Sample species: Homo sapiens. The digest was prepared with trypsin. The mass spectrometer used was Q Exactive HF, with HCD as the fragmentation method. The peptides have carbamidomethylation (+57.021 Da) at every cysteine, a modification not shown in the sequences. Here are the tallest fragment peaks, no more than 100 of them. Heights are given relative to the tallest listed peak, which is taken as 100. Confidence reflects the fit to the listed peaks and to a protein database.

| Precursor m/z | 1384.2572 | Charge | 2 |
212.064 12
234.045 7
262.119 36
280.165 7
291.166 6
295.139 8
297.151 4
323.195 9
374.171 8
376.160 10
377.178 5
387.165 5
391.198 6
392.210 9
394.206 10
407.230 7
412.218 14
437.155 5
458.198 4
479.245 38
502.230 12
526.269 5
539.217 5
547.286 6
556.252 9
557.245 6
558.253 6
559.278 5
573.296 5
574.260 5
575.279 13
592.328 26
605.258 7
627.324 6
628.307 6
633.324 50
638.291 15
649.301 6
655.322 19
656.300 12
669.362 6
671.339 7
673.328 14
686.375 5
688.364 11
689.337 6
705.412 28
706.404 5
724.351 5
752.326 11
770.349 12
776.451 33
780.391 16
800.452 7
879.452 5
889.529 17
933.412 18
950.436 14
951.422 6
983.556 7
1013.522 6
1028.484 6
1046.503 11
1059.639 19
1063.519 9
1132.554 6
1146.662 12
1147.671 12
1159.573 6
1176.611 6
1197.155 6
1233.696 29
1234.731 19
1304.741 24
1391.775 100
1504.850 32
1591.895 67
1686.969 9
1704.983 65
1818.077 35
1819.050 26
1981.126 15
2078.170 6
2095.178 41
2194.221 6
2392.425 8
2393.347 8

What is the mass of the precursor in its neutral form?
(m/z − 1.00728) × 2 = 2766.500 Da.

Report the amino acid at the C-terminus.
Residue: lysine (K).

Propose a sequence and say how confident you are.
NFNPTVNYILSISASSGLIALLSTGSK - 0.99

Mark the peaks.
262.119 (b2+) | 291.166 (y3+) | 376.160 (b3+) | 391.198 (NYI internal) | 392.210 (y4+) | 412.218 (NPTV internal) | 479.245 (y5+) | 556.252 (b5-H2O+) | 557.245 (b5-NH3+) | 574.260 (b5+) | 575.279 (PTVNY internal) | 592.328 (y6+) | 655.322 (b6-H2O+) | 656.300 (b6-NH3+) | 673.328 (b6+) | 688.364 (PTVNYI internal) | 705.412 (y7+) | 770.349 (b7-NH3+) | 776.451 (y8+) | 889.529 (y9+) | 933.412 (b8-NH3+) | 950.436 (b8+) | 1046.503 (b9-NH3+) | 1059.639 (y11+) | 1063.519 (b9+) | 1146.662 (y12+) | 1147.671 (y12+ 13C) | 1159.573 (b10-NH3+) | 1176.611 (b10+) | 1233.696 (y13+) | 1304.741 (y14+) | 1391.775 (y15+) | 1504.850 (y16+) | 1591.895 (y17+) | 1686.969 (y18-H2O+) | 1704.983 (y18+) | 1818.077 (y19+) | 1981.126 (y20+) | 2078.170 (y21-NH3+) | 2095.178 (y21+) | 2194.221 (y22+)

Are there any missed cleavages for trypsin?
There are none.